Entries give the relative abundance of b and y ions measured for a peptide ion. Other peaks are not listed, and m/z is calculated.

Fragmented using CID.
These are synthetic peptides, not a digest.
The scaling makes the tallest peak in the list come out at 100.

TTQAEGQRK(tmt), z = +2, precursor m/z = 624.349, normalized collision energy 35
203.103 <1.2> (b2)
331.161 <2.5> (b3)
359.232 <100.0> (y4++)
376.276 <36.3> (y1)
402.198 <5.0> (b4)
423.753 <3.8> (y5++)
459.272 <8.8> (y6++)
523.301 <26.2> (y7++)
531.241 <7.5> (b5)
532.377 <5.0> (y2)
573.825 <16.2> (y8++)
588.262 <11.2> (b6)
660.435 <1.2> (y3)
717.457 <13.7> (y4)
846.500 <18.8> (y5)
872.422 <7.5> (b8)
917.537 <15.0> (y6)
1045.595 <3.8> (y7)

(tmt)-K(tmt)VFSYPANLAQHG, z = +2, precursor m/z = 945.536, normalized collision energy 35
341.157 <3.0> (y3)
412.194 <8.0> (y4)
485.741 <2.0> (y9++)
525.278 <6.0> (y5)
529.257 <1.0> (y10++)
587.428 <28.0> (b1)
590.860 <4.0> (b6++)
626.379 <11.0> (b7++)
639.321 <8.0> (y6)
683.400 <49.0> (b8++)
686.497 <26.0> (b2)
710.358 <4.0> (y7)
739.942 <100.0> (b9++)
775.461 <98.0> (b10++)
807.411 <46.0> (y8)
833.565 <20.0> (b3)
839.490 <95.0> (b11++)
908.020 <76.0> (b12++)
920.597 <21.0> (b4)
970.474 <7.0> (y9)
1057.506 <10.0> (y10)
1083.660 <75.0> (b5)
1180.713 <2.0> (b6)
1204.575 <9.0> (y11)
1251.750 <17.0> (b7)
1303.643 <8.0> (y12)
1365.793 <23.0> (b8)
1478.877 <27.0> (b9)
1549.914 <41.0> (b10)
1677.973 <46.0> (b11)

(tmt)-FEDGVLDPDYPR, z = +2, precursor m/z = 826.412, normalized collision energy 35
272.172 <1.0> (y2)
377.239 <2.0> (b1)
435.235 <34.0> (y3)
506.281 <3.0> (b2)
621.308 <26.0> (b3)
647.315 <99.0> (y5)
762.342 <2.0> (y6)
777.398 <4.0> (b5)
875.426 <1.0> (y7)
890.482 <3.0> (b6)
1005.509 <100.0> (b7)
1031.516 <14.0> (y9)
1146.543 <2.0> (y10)
1217.589 <18.0> (b9)
1275.585 <1.0> (y11)
1380.652 <2.0> (b10)

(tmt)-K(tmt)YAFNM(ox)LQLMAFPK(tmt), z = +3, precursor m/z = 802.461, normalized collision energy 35
375.749 <2.0> (b2++)
376.276 <19.0> (y1)
411.268 <1.0> (b3++)
473.328 <76.0> (y2)
484.802 <2.0> (b4++)
532.312 <1.0> (y7++)
541.824 <6.0> (b5++)
587.428 <4.0> (b1)
588.854 <2.0> (y8++)
615.341 <14.0> (b6++)
620.397 <39.0> (y3)
662.372 <2.0> (y9++)
671.883 <43.0> (b7++)
691.434 <39.0> (y4)
719.393 <3.0> (y10++)
735.913 <83.0> (b8++)
750.491 <13.0> (b2)
792.455 <23.0> (b9++)
792.928 <38.0> (y11++)
821.529 <4.0> (b3)
822.474 <29.0> (y5)
828.446 <2.0> (y12++)
857.975 <69.0> (b10++)
893.493 <100.0> (b11++)
909.978 <3.0> (y13++)
935.559 <27.0> (y6)
967.028 <32.0> (b12++)
968.597 <6.0> (b4)
1015.554 <4.0> (b13++)
1063.617 <9.0> (y7)
1082.640 <5.0> (b5)
1176.701 <3.0> (y8)
1229.675 <2.0> (b6)
1342.759 <2.0> (b7)

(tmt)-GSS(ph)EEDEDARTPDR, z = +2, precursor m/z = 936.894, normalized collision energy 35
287.192 <3.0> (b1)
374.224 <7.0> (b2)
387.199 <5.0> (y3)
480.231 <4.0> (y8++)
488.246 <6.0> (y4)
537.744 <3.0> (y9++)
541.222 <21.0> (b3)
602.265 <10.0> (y10++)
644.347 <8.0> (y5)
666.787 <9.0> (y11++)
670.265 <6.0> (b4)
693.275 <19.0> (b10++)
715.385 <57.0> (y6)
743.798 <8.0> (b11++)
750.286 <10.0> (y12++)
792.325 <21.0> (b12++)
793.802 <12.0> (y13++)
799.307 <10.0> (b5)
830.411 <89.0> (y7)
849.838 <28.0> (b13++)
914.334 <100.0> (b6)
959.454 <25.0> (y8)
1043.377 <7.0> (b7)
1074.481 <9.0> (y9)
1158.404 <56.0> (b8)
1203.524 <5.0> (y10)
1229.441 <3.0> (b9)
1332.566 <2.0> (y11)
1385.542 <2.0> (b10)
1486.590 <4.0> (b11)
1583.642 <3.0> (b12)
1698.669 <20.0> (b13)

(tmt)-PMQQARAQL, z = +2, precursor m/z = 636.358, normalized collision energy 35
343.701 <2.0> (y6++)
407.730 <1.0> (y7++)
458.263 <23.0> (b2)
471.263 <42.0> (b6++)
473.250 <5.0> (y8++)
487.299 <10.0> (y4)
506.782 <20.0> (b7++)
558.336 <35.0> (y5)
570.811 <100.0> (b8++)
586.322 <42.0> (b3)
686.394 <16.0> (y6)
714.381 <21.0> (b4)
785.418 <22.0> (b5)
814.453 <14.0> (y7)
941.519 <3.0> (b6)
945.493 <9.0> (y8)
1012.556 <3.0> (b7)

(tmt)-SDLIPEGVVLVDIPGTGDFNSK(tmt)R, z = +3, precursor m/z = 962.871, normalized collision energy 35
432.229 <10.0> (b2)
440.764 <7.5> (y5++)
545.313 <12.5> (b3)
605.823 <5.0> (y9++)
619.409 <5.0> (y3)
654.349 <15.0> (y10++)
658.397 <32.5> (b4)
710.891 <50.0> (y11++)
733.452 <7.5> (y4)
755.450 <5.0> (b5)
768.404 <2.5> (y12++)
874.481 <7.5> (y14++)
880.520 <15.0> (y5)
884.493 <10.0> (b6)
924.015 <12.5> (y15++)
941.514 <100.0> (b7)
995.547 <2.5> (y6)
1002.060 <5.0> (y17++)
1040.583 <12.5> (b8)
1052.569 <7.5> (y7)
1115.107 <40.0> (y19++)
1139.651 <5.0> (b9)
1153.616 <2.5> (y8)
1171.650 <5.0> (y20++)
1210.638 <5.0> (y9)
1228.192 <15.0> (y21++)
1252.735 <2.5> (b10)
1285.705 <2.5> (y22++)
1307.691 <40.0> (y10)
1351.803 <2.5> (b11)
1356.747 <7.5> (b22++)
1420.775 <7.5> (y11)
1466.830 <17.5> (b12)
1535.802 <7.5> (y12)
1579.914 <5.0> (b13)
1676.967 <2.5> (b14)

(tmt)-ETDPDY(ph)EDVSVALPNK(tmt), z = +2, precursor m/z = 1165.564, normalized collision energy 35
359.213 <4.0> (b1)
376.276 <8.0> (y1)
460.260 <6.0> (b2)
490.319 <4.0> (y2)
528.834 <3.0> (y8++)
575.287 <90.0> (b3)
586.348 <1.0> (y9++)
587.371 <100.0> (y3)
672.340 <2.0> (b4)
700.456 <26.0> (y4)
771.493 <30.0> (y5)
772.384 <19.0> (y11++)
787.367 <26.0> (b5)
870.561 <10.0> (y6)
878.424 <2.0> (y13++)
935.937 <1.0> (y14++)
957.593 <19.0> (y7)
986.461 <3.0> (y15++)
1030.397 <5.0> (b6)
1056.661 <28.0> (y8)
1171.688 <2.0> (y9)
1274.466 <22.0> (b8)
1300.731 <3.0> (y10)
1373.535 <19.0> (b9)
1460.567 <2.0> (b10)
1543.761 <17.0> (y11)
1559.635 <5.0> (b11)
1630.672 <18.0> (b12)
1658.788 <8.0> (y12)
1743.756 <35.0> (b13)
1755.840 <44.0> (y13)
1840.809 <1.0> (b14)
1870.867 <2.0> (y14)
1954.852 <3.0> (b15)
1971.915 <2.0> (y15)